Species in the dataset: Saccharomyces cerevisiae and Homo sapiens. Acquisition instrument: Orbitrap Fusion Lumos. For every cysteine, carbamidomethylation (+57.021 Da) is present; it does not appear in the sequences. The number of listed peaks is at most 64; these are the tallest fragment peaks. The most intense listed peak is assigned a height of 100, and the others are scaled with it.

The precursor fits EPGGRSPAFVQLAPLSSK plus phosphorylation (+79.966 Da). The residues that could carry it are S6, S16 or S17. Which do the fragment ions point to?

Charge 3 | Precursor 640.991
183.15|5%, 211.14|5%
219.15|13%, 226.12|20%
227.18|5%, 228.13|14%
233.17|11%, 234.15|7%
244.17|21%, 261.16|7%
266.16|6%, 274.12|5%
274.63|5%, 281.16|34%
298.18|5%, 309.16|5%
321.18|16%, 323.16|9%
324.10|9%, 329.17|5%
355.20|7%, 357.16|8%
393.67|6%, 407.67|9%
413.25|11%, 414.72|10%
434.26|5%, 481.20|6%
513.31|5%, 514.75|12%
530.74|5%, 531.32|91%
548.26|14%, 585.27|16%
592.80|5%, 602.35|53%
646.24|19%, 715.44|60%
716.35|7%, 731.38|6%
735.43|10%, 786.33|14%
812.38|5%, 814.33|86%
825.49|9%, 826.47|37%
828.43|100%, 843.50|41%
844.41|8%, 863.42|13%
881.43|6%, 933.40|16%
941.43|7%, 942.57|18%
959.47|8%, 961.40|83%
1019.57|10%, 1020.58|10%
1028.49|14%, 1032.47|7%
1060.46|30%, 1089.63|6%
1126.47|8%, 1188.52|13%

S6 bears the modification, and the peptide is EPGGRS(+79.97)PAFVQLAPLSSK. With the modification on S6 there is a fit to y5 at 531.32, y6 at 602.35 and y7 at 715.44; with it on S16 there is not. The modification must be on S6, not on S17, to fit y5 at 531.32, y6 at 602.35 and y7 at 715.44.

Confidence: 0.99
Ions assigned:
mz,ion
234.15,y2
321.18,y3
434.26,y4
531.32,y5
266.16,y5 2+
602.35,y6
715.44,y7
843.50,y8
942.57,y9
1089.63,y10
513.31,y5-H2O
825.49,y8-H2O
826.47,y8-NH3
413.25,y8-H2O 2+
646.24,b6-H2O
814.33,b8-H2O
407.67,b8-H2O 2+
881.43,b9-H3PO4
961.40,b9-H2O
481.20,b9-H2O 2+
1060.46,b10-H2O
530.74,b10-H2O 2+
1188.52,b11-H2O
183.15,internal-PL-CO
211.14,internal-PL
228.13,internal-VQ
298.18,internal-PLS